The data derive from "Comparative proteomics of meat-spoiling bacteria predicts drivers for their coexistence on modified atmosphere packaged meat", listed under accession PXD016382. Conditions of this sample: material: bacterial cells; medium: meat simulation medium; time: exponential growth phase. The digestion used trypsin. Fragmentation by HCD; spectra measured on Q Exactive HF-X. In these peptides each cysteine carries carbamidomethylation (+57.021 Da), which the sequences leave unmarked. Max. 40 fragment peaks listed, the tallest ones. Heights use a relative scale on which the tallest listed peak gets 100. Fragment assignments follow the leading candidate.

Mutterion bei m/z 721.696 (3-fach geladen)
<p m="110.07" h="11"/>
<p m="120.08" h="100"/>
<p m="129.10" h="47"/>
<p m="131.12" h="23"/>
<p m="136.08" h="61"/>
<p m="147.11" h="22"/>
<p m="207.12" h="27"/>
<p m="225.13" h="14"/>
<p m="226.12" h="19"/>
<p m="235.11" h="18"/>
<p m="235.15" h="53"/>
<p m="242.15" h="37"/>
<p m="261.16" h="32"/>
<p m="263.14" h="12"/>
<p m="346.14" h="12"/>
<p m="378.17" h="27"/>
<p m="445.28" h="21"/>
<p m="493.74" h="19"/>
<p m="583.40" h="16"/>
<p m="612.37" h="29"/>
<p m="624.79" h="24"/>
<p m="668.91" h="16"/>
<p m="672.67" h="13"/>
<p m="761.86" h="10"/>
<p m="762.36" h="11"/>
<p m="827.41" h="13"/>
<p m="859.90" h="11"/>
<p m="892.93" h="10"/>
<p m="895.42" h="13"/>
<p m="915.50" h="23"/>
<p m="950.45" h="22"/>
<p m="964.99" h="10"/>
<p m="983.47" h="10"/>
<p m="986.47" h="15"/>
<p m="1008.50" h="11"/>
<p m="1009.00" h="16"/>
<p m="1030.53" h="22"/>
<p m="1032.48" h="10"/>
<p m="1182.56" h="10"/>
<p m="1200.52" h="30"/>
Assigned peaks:
mz,ion
147.11,y1
261.16,y2
445.28,y4
915.50,y8
1030.53,y9
964.99,y16^2
1008.50,y17^2
672.67,y17^3
235.11,b2
986.47,b8
493.74,b8^2
624.79,b10^2
859.90,b14^2
895.42,b15^2
129.10,y1-H2O
346.14,b3-H2O
207.12,a2
242.15,int(LQ)
110.07,immonium H
120.08,immonium F
1009.00,y17^2 13C
Putative peptide: FSEEKVEHFN[Deamidated]NLQDALNK
Conf.: 0.90
Modifications: deamidation on N10
Theoretical neutral mass: 2162.0280 Da
Share of listed intensity explained: 56%
Bonds covered: 9 of 17
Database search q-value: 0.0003
Residues the ladder does not order: E3-H8, N11-D14